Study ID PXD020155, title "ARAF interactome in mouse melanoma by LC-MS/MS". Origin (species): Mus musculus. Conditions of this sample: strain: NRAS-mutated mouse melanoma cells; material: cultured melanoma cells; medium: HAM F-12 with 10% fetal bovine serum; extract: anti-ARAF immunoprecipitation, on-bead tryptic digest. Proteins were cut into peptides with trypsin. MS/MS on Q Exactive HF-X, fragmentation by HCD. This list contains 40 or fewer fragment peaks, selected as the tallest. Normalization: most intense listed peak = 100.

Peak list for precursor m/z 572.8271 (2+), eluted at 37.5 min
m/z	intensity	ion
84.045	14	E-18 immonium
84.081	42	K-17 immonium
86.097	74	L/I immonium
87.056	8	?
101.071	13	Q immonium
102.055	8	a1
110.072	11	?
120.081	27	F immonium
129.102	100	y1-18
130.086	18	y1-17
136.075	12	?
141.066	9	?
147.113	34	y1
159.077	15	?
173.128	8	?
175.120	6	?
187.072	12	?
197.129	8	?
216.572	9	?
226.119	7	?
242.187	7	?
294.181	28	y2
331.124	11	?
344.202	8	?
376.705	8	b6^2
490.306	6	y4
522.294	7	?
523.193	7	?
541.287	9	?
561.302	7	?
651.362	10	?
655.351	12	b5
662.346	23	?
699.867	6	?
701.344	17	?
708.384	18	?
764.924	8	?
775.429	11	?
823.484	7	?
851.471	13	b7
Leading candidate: ERQQLPVFK
Probability correct: 98%
Alternative assignments: none
Modifications: none
Chemical formula: C52H85N15O14
Precursor error: -0.3 ppm
Intensity explained: 61%
Backbone bonds with an ion: 4 of 8
From protein: ATP-dependent RNA helicase DHX29 (Dhx29, Q6PGC1)
Species: Mus musculus
Precursor neutral mass: 1143.640 Da
Probably co-isolated: LKAADSDLQITNAQTK (3+, m/z 572.98): b2 242.187, y5 561.302, y6 662.346, b7 701.344, y7 775.429